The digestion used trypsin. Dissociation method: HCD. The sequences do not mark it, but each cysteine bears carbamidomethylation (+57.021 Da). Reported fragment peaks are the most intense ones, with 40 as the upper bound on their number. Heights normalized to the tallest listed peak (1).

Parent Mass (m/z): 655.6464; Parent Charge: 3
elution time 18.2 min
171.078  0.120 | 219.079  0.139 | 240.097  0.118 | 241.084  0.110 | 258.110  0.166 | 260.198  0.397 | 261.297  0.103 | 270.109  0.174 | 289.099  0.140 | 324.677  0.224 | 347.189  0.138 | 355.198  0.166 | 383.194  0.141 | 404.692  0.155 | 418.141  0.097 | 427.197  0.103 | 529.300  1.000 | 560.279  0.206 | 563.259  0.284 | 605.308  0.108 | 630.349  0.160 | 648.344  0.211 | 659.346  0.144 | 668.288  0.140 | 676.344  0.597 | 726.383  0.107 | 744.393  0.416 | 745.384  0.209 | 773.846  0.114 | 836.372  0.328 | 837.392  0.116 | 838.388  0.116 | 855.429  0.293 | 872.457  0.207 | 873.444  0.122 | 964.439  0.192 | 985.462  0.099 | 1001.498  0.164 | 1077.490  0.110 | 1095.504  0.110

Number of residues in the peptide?
17 residues long.

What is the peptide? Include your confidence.
1. APHEQLCQEQNTPGDLK (0.99)

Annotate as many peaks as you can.
240.097 int(EQ-H2O)
258.110 int(EQ)
260.198 y2
270.109 int(PGD)
289.099 int(CQ)
383.194 int(PGDL)
418.141 int(CQE)
529.300 y5
563.259 b5
605.308 int(PHEQL)
630.349 y6
668.288 b11++
676.344 b6
726.383 y7-H2O
744.393 y7
836.372 b7
855.429 y8-NH3
872.457 y8
964.439 b8
1001.498 y9

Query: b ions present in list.
b5, b6, b7, b8 and b11.

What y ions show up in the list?
y2, y5, y6, y7, y8 and y9.